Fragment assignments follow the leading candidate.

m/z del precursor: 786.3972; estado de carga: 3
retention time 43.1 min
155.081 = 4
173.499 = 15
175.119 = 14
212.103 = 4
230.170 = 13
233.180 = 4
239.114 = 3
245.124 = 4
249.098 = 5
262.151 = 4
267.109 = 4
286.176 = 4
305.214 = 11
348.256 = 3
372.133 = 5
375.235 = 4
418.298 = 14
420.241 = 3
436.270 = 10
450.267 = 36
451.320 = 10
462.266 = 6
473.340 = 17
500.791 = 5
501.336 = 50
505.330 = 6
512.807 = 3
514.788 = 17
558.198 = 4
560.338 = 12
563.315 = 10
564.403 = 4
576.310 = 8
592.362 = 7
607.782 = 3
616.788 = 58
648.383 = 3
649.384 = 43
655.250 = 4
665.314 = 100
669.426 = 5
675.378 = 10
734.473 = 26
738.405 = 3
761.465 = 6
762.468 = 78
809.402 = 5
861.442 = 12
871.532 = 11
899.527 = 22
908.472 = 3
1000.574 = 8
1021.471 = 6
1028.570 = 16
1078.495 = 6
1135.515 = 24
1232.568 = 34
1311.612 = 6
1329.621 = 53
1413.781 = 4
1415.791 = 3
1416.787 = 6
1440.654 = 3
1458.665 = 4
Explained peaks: 665.314 y13++, 762.468 b5, 616.788 y12++, 1329.621 y13, 649.384 b4, 450.267 b6++, 1232.568 y12, 734.473 a5, 1135.515 y11, 899.527 b6, 514.788 b7++, 1028.570 b7, 418.298 b1, 175.119 y1, 861.442 y8, 305.214 tag ion, 871.532 a6, 563.315 b8++, 675.378 y6, 576.310 y5, 1000.574 a7, 592.362 b3, 1078.495 y10, 1311.612 y13-H2O, 1021.471 y9, 462.266 y4, 505.330 b2, 372.133 int PGGC[Carbamidomethyl], 249.098 int HE-H2O, 558.198 int PGGC[Carbamidomethyl]GE, 212.103 int PGG, 155.081 int PG, 262.151 y2, 245.124 y2-NH3, 1458.665 y14, 375.235 y3, 267.109 int HE, 239.114 int HE-CO, 1440.654 y14-H2O, 607.782 y12-H2O++
Possible identities:
- [TMTpro]-LSSGLHEPPGGC[Carbamidomethyl]GEVNSLSR [confident]
Matched intensity: 78% | Bonds covered: 18 of 19 | Source protein: Adenylyl cyclase-associated protein 2 (Cap2, P52481) | Residues: 21-40

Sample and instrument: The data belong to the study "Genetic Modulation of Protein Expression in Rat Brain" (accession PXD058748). The sample derives from Rattus norvegicus. Experimental condition: material: whole brain. The enzyme used for digestion was trypsin. Fragment spectra were generated by HCD and measured on Orbitrap Fusion.